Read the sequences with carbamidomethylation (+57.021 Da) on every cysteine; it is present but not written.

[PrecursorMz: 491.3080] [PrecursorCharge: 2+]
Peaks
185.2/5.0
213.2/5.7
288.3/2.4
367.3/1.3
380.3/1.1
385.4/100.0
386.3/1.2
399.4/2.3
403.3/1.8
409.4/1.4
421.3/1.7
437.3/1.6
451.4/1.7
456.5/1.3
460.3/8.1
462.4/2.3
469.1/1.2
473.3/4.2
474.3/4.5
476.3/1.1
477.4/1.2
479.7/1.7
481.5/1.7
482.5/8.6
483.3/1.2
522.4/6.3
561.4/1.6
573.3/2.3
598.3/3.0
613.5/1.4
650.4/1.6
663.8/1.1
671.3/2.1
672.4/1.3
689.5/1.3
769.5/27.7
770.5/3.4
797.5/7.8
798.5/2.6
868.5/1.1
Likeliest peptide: VLPVLGDLR
Reliability: 0.99
Formula: C45H80N12O12 | Calculated monoisotopic mass: 980.6019 Da | Bond coverage: 5 of 8 | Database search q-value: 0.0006 | Stretches of unproven order: V1-L2, P3-V4, L8-R9
What each peak is:
185.2	a2
213.2	b2
288.3	y2
385.4	y7^2
403.3	y3
460.3	y4
482.5	precursor-H2O^2
522.4	b5
573.3	y5
769.5	y7
770.5	y7 M+1

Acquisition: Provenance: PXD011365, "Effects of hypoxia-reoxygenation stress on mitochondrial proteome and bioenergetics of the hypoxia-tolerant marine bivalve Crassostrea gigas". Taxon: Magallana gigas. Sample conditions: material: gill mitochondria; extract: phosphoprotein-enriched mitochondrial proteins. Peptides were produced with trypsin as the protease. Low-resolution MS/MS; allow 0.5 m/z on fragment masses.